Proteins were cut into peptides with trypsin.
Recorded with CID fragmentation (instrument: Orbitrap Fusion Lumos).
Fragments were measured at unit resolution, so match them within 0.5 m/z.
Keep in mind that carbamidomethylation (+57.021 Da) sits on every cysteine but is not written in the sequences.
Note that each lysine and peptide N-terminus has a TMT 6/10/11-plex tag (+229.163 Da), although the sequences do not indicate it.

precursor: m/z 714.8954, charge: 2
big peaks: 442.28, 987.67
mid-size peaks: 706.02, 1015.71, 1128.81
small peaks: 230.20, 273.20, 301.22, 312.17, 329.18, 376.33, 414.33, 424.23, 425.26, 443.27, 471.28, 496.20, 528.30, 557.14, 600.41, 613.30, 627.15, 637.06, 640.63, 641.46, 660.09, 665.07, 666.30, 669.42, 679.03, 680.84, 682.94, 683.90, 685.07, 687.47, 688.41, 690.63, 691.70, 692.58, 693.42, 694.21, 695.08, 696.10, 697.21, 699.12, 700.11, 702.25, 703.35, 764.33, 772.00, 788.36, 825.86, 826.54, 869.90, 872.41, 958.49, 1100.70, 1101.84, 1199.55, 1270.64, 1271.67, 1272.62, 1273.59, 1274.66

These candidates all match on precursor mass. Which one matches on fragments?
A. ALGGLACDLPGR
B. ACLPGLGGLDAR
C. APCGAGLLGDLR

Candidate A: ALGGLACDLPGR. Ion types: b and y; matched: 15 for A, 2 for B and 2 for C.

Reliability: 99%
Fragment assignments: 273.20 (a1), 301.22 (b1), 312.17 (y3-NH3), 329.18 (y3), 414.33 (b2), 424.23 (y4-H2O), 442.28 (y4), 471.28 (b3), 528.30 (b4), 641.46 (b5), 706.02 (precursor-H2O++), 788.36 (y7), 872.41 (b7), 958.49 (y9), 987.67 (b8), 1015.71 (y10), 1100.70 (b9), 1101.84 (b9 isotope), 1128.81 (y11)